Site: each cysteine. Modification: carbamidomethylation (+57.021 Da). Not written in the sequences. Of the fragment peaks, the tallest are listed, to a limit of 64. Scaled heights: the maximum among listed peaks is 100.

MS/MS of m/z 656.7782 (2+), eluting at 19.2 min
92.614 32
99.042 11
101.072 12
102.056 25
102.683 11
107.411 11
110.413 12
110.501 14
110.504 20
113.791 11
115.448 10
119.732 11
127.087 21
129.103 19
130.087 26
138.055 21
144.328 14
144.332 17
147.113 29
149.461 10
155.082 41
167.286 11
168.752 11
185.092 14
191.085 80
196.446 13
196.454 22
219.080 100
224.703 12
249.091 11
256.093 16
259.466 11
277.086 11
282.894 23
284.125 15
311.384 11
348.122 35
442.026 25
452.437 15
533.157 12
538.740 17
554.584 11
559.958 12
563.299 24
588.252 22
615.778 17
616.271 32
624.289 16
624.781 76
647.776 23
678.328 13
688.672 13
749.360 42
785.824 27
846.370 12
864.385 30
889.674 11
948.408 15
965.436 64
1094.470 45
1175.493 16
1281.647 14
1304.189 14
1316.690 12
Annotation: y(1) (147.113); y(4) (563.299); y(5) (678.328); y(6) (749.360); y(7) (864.385); y(8) (965.436); y(9) (1094.470); b(2) (219.080); b(3) (348.122); y(1)-H2O (129.103); y(1)-NH3 (130.087); y(7)-H2O (846.370); y(8)-NH3 (948.408); y(9)-H2O^2 (538.740); b(2)-CH4SO (155.082); b(3)-CH4SO (284.125); a(2) (191.085); prec-CH4SO^2 (624.781); prec-H2O^2 (647.776); imm. E (102.056)
Interpretation: M(ox)AETDADRMEK, probability 0.99
Formula: C50H85N15O22S2; Precursor error: -1.3 ppm; Share of listed intensity explained: 52%; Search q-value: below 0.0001; Residues the ladder does not order: M1-A2, R8-E10

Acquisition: Sample species: Sparus aurata. Experimental condition: material: skin mucus; treatment: hypoxia. Protease for the digest: trypsin. Spectra were acquired on Q Exactive.